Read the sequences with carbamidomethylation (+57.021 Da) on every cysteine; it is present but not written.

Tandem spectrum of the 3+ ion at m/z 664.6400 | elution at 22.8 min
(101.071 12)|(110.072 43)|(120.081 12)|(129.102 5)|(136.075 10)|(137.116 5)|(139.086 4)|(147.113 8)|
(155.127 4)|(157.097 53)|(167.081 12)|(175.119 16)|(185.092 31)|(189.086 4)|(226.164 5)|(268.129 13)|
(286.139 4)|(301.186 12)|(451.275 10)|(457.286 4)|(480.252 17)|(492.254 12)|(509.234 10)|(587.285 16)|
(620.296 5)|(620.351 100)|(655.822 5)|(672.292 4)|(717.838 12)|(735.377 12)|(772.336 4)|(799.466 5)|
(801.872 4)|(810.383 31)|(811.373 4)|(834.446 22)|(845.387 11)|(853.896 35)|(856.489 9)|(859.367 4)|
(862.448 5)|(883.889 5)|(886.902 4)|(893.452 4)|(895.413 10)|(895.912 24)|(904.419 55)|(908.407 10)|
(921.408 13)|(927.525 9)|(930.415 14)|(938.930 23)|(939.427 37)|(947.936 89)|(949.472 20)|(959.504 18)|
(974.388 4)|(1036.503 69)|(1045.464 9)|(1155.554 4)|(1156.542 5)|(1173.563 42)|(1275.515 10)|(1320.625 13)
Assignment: PSTSGQNFHSDVDYRGPK (confidence 0.90)
Formula: C85H126N26O30 | Theoretical neutral mass: 1990.9133 Da | Precursor error: -7.6 ppm | Explained intensity: 79% | Bonds covered: 15 of 17 | Organism: Homo sapiens | Order not shown by the fragments: G5-Q6, G16-P17
Fragment matches:
(101.071 12) imm(Q)|(110.072 43) imm(H)|(120.081 12) imm(F)|(129.102 5) y1-H2O|(136.075 10) imm(Y)|(137.116 5) ?|(139.086 4) ?|(147.113 8) y1|
(155.127 4) ?|(157.097 53) a2|(167.081 12) b2-H2O|(175.119 16) ?|(185.092 31) b2|(189.086 4) internal ST|(226.164 5) ?|(268.129 13) b3-H2O|
(286.139 4) b3|(301.186 12) y3|(451.275 10) ?|(457.286 4) y4|(480.252 17) ?|(492.254 12) ?|(509.234 10) ?|(587.285 16) y10^2|
(620.296 5) ?|(620.351 100) y5|(655.822 5) ?|(672.292 4) b7|(717.838 12) y12^2|(735.377 12) y6|(772.336 4) ?|(799.466 5) ?|
(801.872 4) y14-NH3^2|(810.383 31) y14^2|(811.373 4) ?|(834.446 22) y7|(845.387 11) y15-NH3^2|(853.896 35) y15^2|(856.489 9) ?|(859.367 4) ?|
(862.448 5) ?|(883.889 5) ?|(886.902 4) ?|(893.452 4) ?|(895.413 10) y16-H2O^2|(895.912 24) y16-NH3^2|(904.419 55) y16^2|(908.407 10) ?|
(921.408 13) ?|(927.525 9) ?|(930.415 14) ?|(938.930 23) y17-H2O^2|(939.427 37) y17-NH3^2|(947.936 89) y17^2|(949.472 20) y8|(959.504 18) ?|
(974.388 4) ?|(1036.503 69) y9|(1045.464 9) ?|(1155.554 4) y10-H2O|(1156.542 5) y10-NH3|(1173.563 42) y10|(1275.515 10) ?|(1320.625 13) y11

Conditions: The origin of the sample is Homo sapiens. Sample conditions: strain: HEK293; material: cells; extract: total proteome; method: SILAC labelling; fraction: 09. The digesting enzyme was trypsin. The fragmentation method was HCD.